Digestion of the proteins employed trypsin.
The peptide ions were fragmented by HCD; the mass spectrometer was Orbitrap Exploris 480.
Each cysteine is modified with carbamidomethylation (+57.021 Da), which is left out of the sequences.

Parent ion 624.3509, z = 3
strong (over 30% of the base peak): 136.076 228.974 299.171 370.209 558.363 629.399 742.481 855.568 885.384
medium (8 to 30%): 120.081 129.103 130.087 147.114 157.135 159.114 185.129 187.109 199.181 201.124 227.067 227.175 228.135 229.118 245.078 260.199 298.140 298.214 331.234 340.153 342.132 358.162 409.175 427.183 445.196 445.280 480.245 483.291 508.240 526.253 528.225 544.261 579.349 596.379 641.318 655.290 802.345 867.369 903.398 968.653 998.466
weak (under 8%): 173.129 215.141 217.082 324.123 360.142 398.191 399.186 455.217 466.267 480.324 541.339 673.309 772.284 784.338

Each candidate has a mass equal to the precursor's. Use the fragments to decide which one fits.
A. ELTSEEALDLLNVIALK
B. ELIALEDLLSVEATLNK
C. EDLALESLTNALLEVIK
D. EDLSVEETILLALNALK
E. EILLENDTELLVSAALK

Answer D: EDLSVEETILLALNALK. Ion types: b and y; matched: 3 for A, 1 for B, 4 for C, 16 for D and 3 for E.

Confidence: 0.99
Peak identities:
129.103	y1-H2O
130.087	y1-NH3
147.114	y1
157.135	LA-CO internal
159.114	SV-CO internal
173.129	LS-CO internal
185.129	LA internal
187.109	SV internal
199.181	IL-CO internal
201.124	LS internal
215.141	TI internal
217.082	a2
227.067	b2-H2O
227.175	IL internal
228.135	LN internal
229.118	DL internal
245.078	b2
260.199	y2
298.214	LLA internal
299.171	ALN internal
331.234	y3
340.153	b3-H2O
342.132	EET-H2O internal
358.162	b3
360.142	EET internal
370.209	ALNA internal
427.183	b4-H2O
445.196	b4
445.280	y4
526.253	b5-H2O
541.339	y5-NH3
544.261	b5
558.363	y5
629.399	y6
655.290	b6-H2O
673.309	b6
742.481	y7
784.338	b7-H2O
802.345	b7
855.568	y8
885.384	b8-H2O
903.398	b8
968.653	y9
998.466	b9-H2O